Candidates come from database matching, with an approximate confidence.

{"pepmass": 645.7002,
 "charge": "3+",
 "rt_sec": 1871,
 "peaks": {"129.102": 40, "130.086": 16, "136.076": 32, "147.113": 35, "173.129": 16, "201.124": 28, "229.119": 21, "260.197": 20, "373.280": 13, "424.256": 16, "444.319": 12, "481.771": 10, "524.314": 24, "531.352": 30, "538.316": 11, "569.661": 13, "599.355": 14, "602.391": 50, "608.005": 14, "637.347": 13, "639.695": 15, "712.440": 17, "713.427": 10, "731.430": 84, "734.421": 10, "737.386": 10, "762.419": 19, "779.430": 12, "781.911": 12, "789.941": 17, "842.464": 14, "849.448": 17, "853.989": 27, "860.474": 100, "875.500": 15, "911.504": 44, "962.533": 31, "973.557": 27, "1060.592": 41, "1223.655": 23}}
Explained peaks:
- y(1)-H2O, 129.102
- y(1)-NH3, 130.086
- imm. Y, 136.076
- y(1), 147.113
- a(2), 201.124
- b(2), 229.119
- y(2), 260.197
- y(3), 373.280
- y(4), 444.319
- b(8)^2+, 481.771
- y(5), 531.352
- b(9)^2+, 538.316
- y(15)^3+, 569.661
- b(5), 599.355
- y(6), 602.391
- y(16)^3+, 608.005
- prec-H2O^3+, 639.695
- b(6), 712.440
- y(7)-H2O, 713.427
- y(7), 731.430
- b(13)-H2O^2+, 737.386
- b(14)^2+, 781.911
- y(14)^2+, 789.941
- y(8)-H2O, 842.464
- y(15)^2+, 853.989
- y(8), 860.474
- b(7), 875.500
- y(16)^2+, 911.504
- b(8), 962.533
- y(9), 973.557
- y(10), 1060.592
- y(11), 1223.655
Peptide candidates:
  IDKNKLYSLEEASALIK 99%
Theoretical neutral mass: 1934.0724 Da; Backbone bonds with an ion: 15 of 16; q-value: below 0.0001; Organism: Cellulophaga lytica; Observed mass: 1934.079 Da

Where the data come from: Species listed for the study: Cellulophaga lytica and Pseudosulfitobacter pseudonitzschiae. The sample: material: cells from agar colonies; medium: RMAR agar (1.2% agar). The proteins underwent trypsin digestion. Fragment spectra were generated by HCD and measured on Orbitrap Exploris 480.